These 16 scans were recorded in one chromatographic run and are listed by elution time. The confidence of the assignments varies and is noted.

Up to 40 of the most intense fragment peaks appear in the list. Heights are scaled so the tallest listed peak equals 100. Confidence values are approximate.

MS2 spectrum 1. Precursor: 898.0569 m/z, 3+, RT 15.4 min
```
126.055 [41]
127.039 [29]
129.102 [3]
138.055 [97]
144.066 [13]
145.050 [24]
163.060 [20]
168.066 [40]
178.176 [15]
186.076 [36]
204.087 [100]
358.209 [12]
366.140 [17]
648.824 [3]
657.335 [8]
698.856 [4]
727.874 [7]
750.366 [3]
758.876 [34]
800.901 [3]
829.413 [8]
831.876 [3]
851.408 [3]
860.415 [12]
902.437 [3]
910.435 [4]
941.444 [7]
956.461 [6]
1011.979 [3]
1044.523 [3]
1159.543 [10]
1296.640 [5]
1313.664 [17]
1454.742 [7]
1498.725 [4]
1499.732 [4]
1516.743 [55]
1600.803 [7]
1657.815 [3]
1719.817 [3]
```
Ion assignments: no ion series assigned
Sequence: no reliable match

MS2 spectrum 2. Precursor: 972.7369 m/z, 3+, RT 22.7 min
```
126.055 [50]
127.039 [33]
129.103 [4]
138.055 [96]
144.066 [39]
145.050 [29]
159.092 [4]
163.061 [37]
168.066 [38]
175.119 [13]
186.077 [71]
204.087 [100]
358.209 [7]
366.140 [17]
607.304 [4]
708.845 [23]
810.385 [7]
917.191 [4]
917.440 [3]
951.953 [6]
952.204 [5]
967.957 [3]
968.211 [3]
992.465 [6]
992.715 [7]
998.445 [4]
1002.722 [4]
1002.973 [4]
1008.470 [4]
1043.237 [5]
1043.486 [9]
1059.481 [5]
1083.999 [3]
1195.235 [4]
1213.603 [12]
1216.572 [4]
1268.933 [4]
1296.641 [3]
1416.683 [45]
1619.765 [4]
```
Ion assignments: no ion series assigned
Sequence: no peptide assigned

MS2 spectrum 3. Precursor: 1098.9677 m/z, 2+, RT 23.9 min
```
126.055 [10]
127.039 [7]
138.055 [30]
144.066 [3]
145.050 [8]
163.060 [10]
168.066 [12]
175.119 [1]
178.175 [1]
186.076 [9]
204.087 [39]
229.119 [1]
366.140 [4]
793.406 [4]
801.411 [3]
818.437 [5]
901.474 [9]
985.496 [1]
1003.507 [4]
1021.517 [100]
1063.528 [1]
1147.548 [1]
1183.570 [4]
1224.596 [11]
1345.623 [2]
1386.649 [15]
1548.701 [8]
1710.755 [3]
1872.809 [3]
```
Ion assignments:
175.119	y1 +R
229.119	b2 +VE
138.055	HexNAc fragment
144.066	HexNAc fragment
168.066	HexNAc-2H2O
186.076	HexNAc-H2O
204.087	HexNAc
366.140	HexHexNAc
818.437	Y0
1021.517	Y1
1224.596	Y2
1386.649	Y3
1548.701	Y4
1710.755	Y5
Sequence: VELNTSR, glycosylated (about 1378 Da of glycan, composition uncertain) (confidence 0.90)

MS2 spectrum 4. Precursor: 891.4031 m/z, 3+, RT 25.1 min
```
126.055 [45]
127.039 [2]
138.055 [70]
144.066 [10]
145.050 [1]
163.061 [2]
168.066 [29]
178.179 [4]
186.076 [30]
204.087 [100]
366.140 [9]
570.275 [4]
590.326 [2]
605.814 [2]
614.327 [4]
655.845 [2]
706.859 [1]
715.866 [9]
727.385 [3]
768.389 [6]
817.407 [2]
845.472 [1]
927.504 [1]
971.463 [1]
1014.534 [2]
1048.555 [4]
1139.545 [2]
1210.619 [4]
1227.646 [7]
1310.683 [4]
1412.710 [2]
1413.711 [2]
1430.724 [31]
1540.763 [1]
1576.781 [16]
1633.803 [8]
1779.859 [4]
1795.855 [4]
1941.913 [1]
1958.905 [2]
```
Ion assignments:
590.326	y5
727.385	y6 +H
927.504	y8 +SL
1014.534	y9 +S
138.055	HexNAc fragment
144.066	HexNAc fragment
168.066	HexNAc-2H2O
186.076	HexNAc-H2O
204.087	HexNAc
366.140	HexHexNAc
614.327	Y0^2+
715.866	Y1^2+
817.407	Y2^2+
1227.646	Y0
1430.724	Y1
1576.781	Y1+Fuc
1633.803	Y2
1779.859	Y2+Fuc
1795.855	Y3
Sequence: VN(HexNAc4Hex3Fuc1)SSLHSQISR (confidence 0.90)
Chemical formula: C106H178N22O57 | Bonds covered: 4 of 10 | Organism: Mus musculus

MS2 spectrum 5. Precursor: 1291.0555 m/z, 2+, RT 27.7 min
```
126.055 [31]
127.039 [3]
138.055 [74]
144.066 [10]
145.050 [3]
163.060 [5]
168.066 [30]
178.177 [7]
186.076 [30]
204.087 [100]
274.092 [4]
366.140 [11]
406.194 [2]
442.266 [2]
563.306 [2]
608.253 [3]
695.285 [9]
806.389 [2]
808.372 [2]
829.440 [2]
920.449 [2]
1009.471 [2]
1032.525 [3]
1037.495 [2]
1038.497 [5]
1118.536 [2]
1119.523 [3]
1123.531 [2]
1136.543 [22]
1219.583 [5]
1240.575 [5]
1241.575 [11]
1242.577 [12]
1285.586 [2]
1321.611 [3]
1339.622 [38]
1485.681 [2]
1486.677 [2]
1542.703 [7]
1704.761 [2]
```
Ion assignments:
406.194	y4
608.253	y6 +SD
695.285	y7 +S
808.372	y8 +I
442.266	b4
138.055	HexNAc fragment
144.066	HexNAc fragment
168.066	HexNAc-2H2O
186.076	HexNAc-H2O
204.087	HexNAc
366.140	HexHexNAc
1136.543	Y0
1339.622	Y1
1485.681	Y1+Fuc
1542.703	Y2
1704.761	Y3
1486.677	Y1+Fuc 13C
Sequence: ITNISSDDSGK plus an N-glycan near 1445 Da; its composition is open (confidence 0.90)

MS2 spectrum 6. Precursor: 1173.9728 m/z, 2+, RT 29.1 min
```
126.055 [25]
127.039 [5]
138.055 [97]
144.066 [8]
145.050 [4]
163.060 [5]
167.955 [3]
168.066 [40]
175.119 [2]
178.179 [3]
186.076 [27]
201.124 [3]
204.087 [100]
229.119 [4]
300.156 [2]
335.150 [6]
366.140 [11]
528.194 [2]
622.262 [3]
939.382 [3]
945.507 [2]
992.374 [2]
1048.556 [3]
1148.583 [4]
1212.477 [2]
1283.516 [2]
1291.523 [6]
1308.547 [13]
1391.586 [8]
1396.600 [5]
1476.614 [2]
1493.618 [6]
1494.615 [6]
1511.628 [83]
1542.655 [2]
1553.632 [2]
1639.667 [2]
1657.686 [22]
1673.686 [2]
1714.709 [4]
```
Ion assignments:
175.119	y1 +R
335.150	y2 +C(cam)
622.262	y5 +GTE
229.119	b2 +DL
300.156	b3 +A
992.374	y9-NH3
201.124	a2
138.055	HexNAc fragment
144.066	HexNAc fragment
168.066	HexNAc-2H2O
186.076	HexNAc-H2O
204.087	HexNAc
366.140	HexHexNAc
528.194	Hex2HexNAc
1308.547	Y0
1511.628	Y1
1657.686	Y1+Fuc
1714.709	Y2
Sequence: DLASGEN(HexNAc2Hex3Fuc1)GTEC(cam)R (confidence 0.90)
Chemical formula: C89H147N19O52S | Bonds covered: 5 of 11 | Organism: Mus musculus

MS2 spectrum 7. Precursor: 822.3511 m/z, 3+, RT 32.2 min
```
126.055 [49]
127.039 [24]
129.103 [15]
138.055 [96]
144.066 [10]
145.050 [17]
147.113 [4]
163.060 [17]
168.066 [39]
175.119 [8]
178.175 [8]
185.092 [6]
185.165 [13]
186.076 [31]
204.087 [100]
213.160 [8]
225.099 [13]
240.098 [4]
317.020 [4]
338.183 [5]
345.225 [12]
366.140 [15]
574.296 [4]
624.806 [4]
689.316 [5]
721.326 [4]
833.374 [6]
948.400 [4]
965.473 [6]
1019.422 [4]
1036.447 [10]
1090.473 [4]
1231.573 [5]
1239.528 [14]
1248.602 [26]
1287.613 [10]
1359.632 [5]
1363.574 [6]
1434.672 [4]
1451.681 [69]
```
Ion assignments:
175.119	y1 +R
345.225	y3 +GL
721.326	y6 +C(cam)TD
1036.447	y9 +SNN
213.160	b2 +IV
1019.422	y9-NH3
185.165	a2
138.055	HexNAc fragment
144.066	HexNAc fragment
168.066	HexNAc-2H2O
186.076	HexNAc-H2O
204.087	HexNAc
366.140	HexHexNAc
624.806	Y0^2+
1248.602	Y0
1451.681	Y1
Sequence: IVSNNC(cam)TDGLR plus an N-glycan of composition HexNAc2Hex5 (+1216.423 Da), site not determined (confidence 0.90)

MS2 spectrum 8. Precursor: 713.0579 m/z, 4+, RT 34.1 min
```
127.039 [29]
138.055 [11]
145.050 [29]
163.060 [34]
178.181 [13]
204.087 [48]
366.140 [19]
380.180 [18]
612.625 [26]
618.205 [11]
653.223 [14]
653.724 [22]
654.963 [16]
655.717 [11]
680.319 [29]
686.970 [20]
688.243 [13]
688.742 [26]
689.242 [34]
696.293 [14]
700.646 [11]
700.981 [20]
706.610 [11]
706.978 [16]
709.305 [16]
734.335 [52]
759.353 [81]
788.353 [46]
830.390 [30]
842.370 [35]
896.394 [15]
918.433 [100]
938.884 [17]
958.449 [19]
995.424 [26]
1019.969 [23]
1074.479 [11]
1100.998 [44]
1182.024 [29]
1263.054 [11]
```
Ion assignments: no ion series assigned
Sequence: no peptide assigned

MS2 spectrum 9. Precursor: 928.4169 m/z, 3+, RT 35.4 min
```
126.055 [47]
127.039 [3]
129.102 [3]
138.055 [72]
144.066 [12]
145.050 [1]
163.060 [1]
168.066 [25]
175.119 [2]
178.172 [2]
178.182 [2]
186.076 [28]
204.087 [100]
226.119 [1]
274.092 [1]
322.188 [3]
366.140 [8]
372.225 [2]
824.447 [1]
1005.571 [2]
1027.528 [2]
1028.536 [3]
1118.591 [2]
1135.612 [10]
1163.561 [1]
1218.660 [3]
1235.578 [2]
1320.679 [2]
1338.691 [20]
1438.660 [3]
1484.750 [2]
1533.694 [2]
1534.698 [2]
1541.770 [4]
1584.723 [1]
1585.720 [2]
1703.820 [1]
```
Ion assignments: no ion series assigned
Sequence: unidentified

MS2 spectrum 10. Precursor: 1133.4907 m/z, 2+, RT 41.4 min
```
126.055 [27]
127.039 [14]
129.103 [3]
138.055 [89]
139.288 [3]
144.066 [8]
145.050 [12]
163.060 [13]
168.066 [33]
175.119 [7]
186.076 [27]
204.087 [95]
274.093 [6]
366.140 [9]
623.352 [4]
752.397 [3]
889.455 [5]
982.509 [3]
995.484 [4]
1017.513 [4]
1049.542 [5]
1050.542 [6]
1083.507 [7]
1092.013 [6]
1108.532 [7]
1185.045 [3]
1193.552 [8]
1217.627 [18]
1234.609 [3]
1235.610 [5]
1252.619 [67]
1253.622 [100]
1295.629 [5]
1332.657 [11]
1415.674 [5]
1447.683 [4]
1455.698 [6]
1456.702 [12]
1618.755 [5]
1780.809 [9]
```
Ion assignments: no ion series assigned
Sequence: no peptide assigned

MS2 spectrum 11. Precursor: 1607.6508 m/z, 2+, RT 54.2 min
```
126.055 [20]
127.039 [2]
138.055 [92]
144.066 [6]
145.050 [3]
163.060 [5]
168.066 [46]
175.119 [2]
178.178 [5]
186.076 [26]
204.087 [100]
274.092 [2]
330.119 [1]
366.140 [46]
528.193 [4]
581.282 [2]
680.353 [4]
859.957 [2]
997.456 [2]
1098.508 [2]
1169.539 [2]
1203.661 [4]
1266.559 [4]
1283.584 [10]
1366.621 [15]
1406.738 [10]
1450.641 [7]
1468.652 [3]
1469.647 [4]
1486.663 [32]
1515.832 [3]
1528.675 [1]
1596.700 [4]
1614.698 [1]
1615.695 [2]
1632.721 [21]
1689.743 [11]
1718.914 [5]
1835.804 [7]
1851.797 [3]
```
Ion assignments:
175.119	y1 +R
581.282	y4 +GWY
680.353	y5 +V
997.456	y8 +GME
1098.508	y9 +T
1169.539	y10 +A
138.055	HexNAc fragment
144.066	HexNAc fragment
168.066	HexNAc-2H2O
186.076	HexNAc-H2O
204.087	HexNAc
366.140	HexHexNAc
528.193	Hex2HexNAc
1283.584	Y0
1486.663	Y1
1632.721	Y1+Fuc
1689.743	Y2
1835.804	Y2+Fuc
1851.797	Y3
Sequence: N(HexNAc4Hex6Fuc1)ATGMEVGWYR (confidence 0.90)
Chemical formula: C130H204N20O71S | Bonds covered: 6 of 10

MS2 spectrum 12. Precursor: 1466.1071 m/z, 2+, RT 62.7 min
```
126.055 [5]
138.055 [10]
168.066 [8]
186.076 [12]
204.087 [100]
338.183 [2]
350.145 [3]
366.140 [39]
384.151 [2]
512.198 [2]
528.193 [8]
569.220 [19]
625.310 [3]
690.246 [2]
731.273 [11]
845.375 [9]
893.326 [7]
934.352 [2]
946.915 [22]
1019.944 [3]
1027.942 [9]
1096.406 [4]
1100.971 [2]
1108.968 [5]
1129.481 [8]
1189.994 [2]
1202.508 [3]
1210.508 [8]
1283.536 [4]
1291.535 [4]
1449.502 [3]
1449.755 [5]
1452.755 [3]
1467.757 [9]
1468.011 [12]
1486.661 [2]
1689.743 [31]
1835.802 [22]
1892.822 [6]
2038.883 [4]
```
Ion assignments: no ion series assigned
Sequence: no confident match

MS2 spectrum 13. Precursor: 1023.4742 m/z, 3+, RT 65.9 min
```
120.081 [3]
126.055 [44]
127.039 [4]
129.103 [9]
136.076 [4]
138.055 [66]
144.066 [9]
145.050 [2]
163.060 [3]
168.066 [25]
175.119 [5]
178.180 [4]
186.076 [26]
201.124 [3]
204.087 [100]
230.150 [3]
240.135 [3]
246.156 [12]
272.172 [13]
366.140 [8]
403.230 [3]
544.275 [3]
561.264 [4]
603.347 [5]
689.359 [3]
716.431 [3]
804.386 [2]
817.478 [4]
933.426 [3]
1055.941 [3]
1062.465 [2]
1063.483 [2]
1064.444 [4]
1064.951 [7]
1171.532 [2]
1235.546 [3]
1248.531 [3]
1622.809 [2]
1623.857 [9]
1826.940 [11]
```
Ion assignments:
403.230	y4
603.347	y6 +SI
716.431	y7 +L
817.478	y8 +T
201.124	b2 +LS
129.103	y1-H2O
138.055	HexNAc fragment
144.066	HexNAc fragment
168.066	HexNAc-2H2O
186.076	HexNAc-H2O
204.087	HexNAc
366.140	HexHexNAc
1623.857	Y0
1826.940	Y1
136.076	immonium Y
Sequence: LSLSENYTLSIANAK with an N-glycan of about 1445 Da, composition not settled (confidence 0.90)

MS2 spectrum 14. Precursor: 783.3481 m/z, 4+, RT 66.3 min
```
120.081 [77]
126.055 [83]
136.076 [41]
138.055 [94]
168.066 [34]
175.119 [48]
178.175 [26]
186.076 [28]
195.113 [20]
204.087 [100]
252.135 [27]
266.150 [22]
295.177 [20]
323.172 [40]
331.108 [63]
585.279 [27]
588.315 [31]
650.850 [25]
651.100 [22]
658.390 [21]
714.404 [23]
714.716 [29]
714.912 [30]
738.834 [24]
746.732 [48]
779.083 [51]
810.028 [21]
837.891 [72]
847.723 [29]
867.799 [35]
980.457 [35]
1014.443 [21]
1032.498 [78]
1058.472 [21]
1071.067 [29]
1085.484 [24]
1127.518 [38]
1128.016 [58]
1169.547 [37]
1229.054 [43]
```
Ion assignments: no ion series assigned
Sequence: unidentified

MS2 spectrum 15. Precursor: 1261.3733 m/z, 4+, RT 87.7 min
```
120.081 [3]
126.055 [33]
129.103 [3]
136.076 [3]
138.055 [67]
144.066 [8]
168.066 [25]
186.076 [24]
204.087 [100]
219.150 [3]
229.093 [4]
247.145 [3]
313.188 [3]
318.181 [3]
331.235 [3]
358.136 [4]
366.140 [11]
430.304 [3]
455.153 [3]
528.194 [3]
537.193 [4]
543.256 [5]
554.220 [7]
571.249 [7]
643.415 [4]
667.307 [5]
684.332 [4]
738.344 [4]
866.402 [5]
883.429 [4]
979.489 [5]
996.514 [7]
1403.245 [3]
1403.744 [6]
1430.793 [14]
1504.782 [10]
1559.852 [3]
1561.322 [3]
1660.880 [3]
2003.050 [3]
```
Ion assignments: no ion series assigned
Sequence: none found

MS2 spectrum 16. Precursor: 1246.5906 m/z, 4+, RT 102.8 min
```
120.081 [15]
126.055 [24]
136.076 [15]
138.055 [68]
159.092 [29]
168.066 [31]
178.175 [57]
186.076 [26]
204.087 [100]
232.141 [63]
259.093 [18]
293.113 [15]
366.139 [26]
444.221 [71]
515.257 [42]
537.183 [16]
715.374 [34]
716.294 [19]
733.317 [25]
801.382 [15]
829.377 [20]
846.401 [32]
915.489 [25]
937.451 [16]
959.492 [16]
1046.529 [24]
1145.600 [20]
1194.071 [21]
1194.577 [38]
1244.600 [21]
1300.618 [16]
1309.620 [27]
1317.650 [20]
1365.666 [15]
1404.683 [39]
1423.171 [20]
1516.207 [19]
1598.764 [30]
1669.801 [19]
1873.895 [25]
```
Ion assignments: no ion series assigned
Sequence: none found

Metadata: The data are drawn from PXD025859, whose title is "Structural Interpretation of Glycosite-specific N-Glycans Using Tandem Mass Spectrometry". Recorded for this sample: organism: Mus musculus; material: brain; treatment: untreated; extract: MAX glycopeptide enrichment. Peptides were generated by digestion with trypsin. Spectra were acquired by HCD fragmentation; the instrument was Orbitrap Fusion Lumos.